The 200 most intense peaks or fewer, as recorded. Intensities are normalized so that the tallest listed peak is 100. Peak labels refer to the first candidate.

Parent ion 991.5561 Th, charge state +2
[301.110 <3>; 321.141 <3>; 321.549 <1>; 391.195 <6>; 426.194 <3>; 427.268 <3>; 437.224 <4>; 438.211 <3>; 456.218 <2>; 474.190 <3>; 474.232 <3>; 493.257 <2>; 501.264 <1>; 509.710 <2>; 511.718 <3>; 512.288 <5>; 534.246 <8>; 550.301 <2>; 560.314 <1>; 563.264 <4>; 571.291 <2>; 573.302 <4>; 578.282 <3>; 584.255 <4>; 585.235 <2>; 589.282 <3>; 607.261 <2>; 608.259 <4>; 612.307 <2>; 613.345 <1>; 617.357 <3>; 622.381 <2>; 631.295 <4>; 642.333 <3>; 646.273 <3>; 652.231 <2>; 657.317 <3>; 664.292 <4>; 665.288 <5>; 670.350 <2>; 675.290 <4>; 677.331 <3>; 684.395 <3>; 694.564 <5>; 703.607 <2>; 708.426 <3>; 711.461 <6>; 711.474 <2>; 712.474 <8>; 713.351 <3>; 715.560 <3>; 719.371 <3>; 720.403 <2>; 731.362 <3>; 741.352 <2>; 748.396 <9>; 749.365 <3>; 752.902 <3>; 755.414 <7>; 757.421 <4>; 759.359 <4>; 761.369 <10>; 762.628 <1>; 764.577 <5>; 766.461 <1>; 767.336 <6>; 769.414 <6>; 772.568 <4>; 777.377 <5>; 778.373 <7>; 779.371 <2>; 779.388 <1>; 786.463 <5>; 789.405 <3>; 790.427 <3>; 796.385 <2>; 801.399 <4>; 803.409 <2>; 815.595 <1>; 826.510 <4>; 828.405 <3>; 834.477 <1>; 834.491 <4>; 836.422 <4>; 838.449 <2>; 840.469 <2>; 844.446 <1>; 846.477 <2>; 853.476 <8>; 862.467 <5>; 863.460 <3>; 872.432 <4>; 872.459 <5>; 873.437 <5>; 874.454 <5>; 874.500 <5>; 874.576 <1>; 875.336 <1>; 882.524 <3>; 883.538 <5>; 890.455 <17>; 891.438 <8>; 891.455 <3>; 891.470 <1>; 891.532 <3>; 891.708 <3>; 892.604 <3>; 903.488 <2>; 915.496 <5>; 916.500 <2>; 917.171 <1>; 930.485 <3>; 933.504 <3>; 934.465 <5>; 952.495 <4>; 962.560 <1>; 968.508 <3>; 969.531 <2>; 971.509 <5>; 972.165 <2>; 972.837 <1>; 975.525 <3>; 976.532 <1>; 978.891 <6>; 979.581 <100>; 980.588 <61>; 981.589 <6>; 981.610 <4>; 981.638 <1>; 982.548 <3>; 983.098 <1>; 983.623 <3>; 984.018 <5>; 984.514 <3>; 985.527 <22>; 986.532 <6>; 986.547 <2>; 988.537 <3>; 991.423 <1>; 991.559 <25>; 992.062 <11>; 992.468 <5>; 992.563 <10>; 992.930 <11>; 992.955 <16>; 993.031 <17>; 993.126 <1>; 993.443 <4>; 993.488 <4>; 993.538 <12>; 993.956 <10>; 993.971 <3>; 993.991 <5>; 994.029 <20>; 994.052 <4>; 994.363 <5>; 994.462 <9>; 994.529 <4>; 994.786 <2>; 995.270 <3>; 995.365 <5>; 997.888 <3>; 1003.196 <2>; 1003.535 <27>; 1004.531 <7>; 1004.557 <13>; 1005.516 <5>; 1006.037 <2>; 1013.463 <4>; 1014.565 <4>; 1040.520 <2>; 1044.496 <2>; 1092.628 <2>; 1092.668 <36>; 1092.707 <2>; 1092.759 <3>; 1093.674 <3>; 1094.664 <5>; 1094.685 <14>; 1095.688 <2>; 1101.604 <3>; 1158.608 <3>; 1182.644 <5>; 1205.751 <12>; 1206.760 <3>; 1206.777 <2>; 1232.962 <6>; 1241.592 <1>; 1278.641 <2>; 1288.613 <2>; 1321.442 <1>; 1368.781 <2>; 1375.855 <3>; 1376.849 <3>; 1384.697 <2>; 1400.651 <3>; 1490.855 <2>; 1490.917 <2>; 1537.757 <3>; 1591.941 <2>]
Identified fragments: y7 at 711.474, y9 +GN at 882.524, y10 +P at 979.581, y11 +L at 1092.668, y12 +L at 1205.751, y14 +GL at 1375.855, y16 +TD at 1591.941, b4 at 391.195, b6 +TD at 607.261, b7 +G at 664.292, b8 +L at 777.377, b9 +L at 890.455, b10 +L at 1003.535, y10-NH3 at 962.560, b5-H2O at 474.232, b7-H2O at 646.273, b8-H2O at 759.359, b9-H2O at 872.432, b10-H2O at 985.527, parent-H2O++ at 982.548, parent++ at 991.559, b9 iso1 at 891.455, y10 iso1 at 980.588, y10 iso2 at 981.589, b10-H2O iso1 at 986.532, parent++ iso1 at 992.062, parent++ iso2 at 992.563, b10 iso1 at 1004.531, y11 iso1 at 1093.674, y12 iso1 at 1206.760, y14 iso1 at 1376.849
Ranked matches: {"TFAATDGLLLPGNPAIGILK": "90%"}
Modified residues: none | Formula: C92H152N22O26 | Calculated mass: 1981.1248 Da | Precursor error: -13.7 ppm | Share of listed intensity explained: 38% | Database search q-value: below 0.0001 | Peptide ends: one end was not made by the enzyme | Order taken from the database: T1-A4, T5-D6, G12-N13, P14-K20

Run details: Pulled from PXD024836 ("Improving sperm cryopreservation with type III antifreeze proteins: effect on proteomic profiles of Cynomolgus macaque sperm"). Recorded for this sample: organism: Macaca fascicularis; material: sperm. Protease: trypsin. Instrument: timsTOF Pro.